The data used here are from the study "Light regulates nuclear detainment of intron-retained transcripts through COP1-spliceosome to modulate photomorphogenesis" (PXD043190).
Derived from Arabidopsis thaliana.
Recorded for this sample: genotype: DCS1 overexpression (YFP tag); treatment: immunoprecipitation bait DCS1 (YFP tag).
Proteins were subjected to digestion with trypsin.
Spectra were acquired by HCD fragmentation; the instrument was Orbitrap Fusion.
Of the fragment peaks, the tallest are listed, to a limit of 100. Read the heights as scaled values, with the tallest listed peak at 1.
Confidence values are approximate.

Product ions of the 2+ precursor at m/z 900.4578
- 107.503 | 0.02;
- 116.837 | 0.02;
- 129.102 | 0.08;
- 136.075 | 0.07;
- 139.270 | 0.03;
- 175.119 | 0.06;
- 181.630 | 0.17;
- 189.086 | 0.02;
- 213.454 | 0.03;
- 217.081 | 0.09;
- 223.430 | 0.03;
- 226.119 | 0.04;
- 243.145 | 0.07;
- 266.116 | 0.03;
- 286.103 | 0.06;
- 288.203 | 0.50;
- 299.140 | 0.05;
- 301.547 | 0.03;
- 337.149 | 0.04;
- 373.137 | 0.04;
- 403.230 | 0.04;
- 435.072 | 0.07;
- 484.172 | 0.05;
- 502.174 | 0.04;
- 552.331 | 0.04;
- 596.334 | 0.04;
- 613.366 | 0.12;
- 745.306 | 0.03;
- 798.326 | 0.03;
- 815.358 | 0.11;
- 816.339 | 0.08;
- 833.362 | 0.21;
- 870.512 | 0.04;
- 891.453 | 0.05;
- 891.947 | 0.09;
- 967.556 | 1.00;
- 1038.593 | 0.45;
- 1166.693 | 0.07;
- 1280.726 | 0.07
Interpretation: SESSENKAPSGLPIDLR
Certainty: very strong, 99%
Chemical formula: C75H126N22O29
Calculated monoisotopic mass: 1798.9061 Da
Error: -2.8 ppm
Explained intensity: 79%
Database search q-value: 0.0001
Observed mass: 1798.901 Da
Cleavage: one end was not made by the enzyme
Fragment ions:
y9	967.56
y2	288.20
y10	1038.59
b8	833.36
y5	613.37
b8-H2O	815.36
prec-NH3 2+	891.95
b2	217.08
b8-NH3	816.34
y12	1280.73
internal NK	243.15
y11	1166.69
b3-H2O	286.10
y1	175.12
prec-H2O 2+	891.45
b4-H2O	373.14
y5-NH3	596.33
b5-H2O	502.17
y3	403.23
b7-NH3	745.31
a2	189.09